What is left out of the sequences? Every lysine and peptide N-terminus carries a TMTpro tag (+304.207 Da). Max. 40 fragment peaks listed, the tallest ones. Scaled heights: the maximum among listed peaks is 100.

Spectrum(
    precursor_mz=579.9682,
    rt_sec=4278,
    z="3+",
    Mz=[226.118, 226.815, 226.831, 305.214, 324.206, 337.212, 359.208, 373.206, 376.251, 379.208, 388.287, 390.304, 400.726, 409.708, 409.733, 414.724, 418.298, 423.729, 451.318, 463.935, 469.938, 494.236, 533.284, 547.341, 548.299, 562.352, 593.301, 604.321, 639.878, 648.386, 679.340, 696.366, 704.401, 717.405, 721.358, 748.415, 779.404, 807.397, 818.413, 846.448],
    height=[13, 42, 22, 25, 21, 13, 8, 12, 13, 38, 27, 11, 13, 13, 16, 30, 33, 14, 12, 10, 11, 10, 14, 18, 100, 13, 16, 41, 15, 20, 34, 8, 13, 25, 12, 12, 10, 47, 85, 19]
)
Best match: AGDMQLPQVN(deam)GFR
Est. probability: 0.99
PTMs: deamidation on N10
Formula: C69[13C]7H121N19[15N]2O23S
Share of listed intensity explained: 46%
Cleavages seen: 9 of 12
Peak assignments: 379.208 is y3 | 494.236 is y4 | 593.301 is y5 | 721.358 is y6 | 818.413 is y7 | 409.708 is y7++ | 376.251 is b1 | 548.299 is b3 | 679.340 is b4 | 807.397 is b5 | 779.404 is a5 | 226.118 is internal PQ | 305.214 is whole tag

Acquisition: Proteins were proteolysed with trypsin. MS used: Orbitrap Fusion Lumos.